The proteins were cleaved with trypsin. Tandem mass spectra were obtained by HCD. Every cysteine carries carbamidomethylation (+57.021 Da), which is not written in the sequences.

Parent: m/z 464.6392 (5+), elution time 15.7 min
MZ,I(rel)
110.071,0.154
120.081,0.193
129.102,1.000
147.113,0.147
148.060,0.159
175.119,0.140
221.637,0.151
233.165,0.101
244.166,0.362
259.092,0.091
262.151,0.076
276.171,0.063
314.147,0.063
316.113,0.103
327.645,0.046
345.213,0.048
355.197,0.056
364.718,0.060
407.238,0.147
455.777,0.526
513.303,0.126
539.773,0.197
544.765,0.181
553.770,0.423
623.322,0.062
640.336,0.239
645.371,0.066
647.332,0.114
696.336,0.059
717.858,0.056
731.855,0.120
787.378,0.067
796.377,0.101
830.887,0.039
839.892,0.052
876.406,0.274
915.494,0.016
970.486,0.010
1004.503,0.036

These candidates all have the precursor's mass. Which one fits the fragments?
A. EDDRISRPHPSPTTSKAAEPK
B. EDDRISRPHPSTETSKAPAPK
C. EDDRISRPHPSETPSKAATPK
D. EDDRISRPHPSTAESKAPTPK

EDDRISRPHPSTAESKAPTPK, labeled D.

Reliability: almost certain
Explained peaks: y1-H2O+ at 129.102 | b9++ at 553.770 | y2+ at 244.166 | b9-H2O++ at 544.765 | Imm-H at 110.071 | y4++ at 221.637 | y1+ at 147.113 | y5+ at 513.303 | b13++ at 731.855 | b14++ at 796.377 | b14-H2O++ at 787.378 | y7++ at 364.718 | b12++ at 696.336 | b15++ at 839.892 | y3+ at 345.213 | b15-H2O++ at 830.887